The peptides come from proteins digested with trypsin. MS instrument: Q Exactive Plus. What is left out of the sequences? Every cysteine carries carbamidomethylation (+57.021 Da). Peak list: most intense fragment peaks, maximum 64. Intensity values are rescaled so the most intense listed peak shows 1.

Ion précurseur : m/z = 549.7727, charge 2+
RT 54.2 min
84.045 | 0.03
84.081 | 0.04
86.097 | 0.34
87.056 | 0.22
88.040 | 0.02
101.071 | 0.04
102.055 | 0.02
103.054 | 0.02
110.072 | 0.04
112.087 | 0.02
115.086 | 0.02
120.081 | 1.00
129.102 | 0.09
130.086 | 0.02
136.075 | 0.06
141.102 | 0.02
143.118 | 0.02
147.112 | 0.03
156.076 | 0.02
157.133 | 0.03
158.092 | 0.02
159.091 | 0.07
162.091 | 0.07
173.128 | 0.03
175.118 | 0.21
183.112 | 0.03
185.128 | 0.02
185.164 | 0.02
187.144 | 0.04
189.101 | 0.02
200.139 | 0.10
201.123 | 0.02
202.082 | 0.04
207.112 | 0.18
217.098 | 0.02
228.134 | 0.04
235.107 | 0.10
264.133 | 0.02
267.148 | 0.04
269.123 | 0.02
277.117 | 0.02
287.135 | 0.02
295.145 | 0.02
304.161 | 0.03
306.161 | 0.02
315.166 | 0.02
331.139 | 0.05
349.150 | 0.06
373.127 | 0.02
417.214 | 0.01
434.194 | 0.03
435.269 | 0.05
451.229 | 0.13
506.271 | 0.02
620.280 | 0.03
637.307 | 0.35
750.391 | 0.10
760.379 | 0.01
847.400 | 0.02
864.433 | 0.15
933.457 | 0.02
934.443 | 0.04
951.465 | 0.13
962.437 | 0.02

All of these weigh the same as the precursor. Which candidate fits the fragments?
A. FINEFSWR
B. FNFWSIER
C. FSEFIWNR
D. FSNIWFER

Best fit: D
Matches (b and y ions) = 2 for A, 3 for B, 4 for C and 9 for D.

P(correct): 0.99
Matched peaks:
mz,ion
84.05,immonium E-H2O
86.10,immonium L/I
87.06,immonium N
102.06,immonium E
112.09,immonium R-NH3
120.08,immonium F
158.09,y1-NH3
159.09,immonium W
175.12,y1
200.14,int(NI-CO)
202.08,int(SN)
207.11,a2
217.10,b2-H2O
228.13,int(NI)
235.11,b2
277.12,int(FE)
287.14,y2-NH3
304.16,y2
315.17,int(SNI)
331.14,b3-H2O
349.15,b3
451.23,y3
620.28,y4-NH3
637.31,y4
750.39,y5
847.40,y6-NH3
864.43,y6
933.46,y7-H2O
934.44,y7-NH3
951.47,y7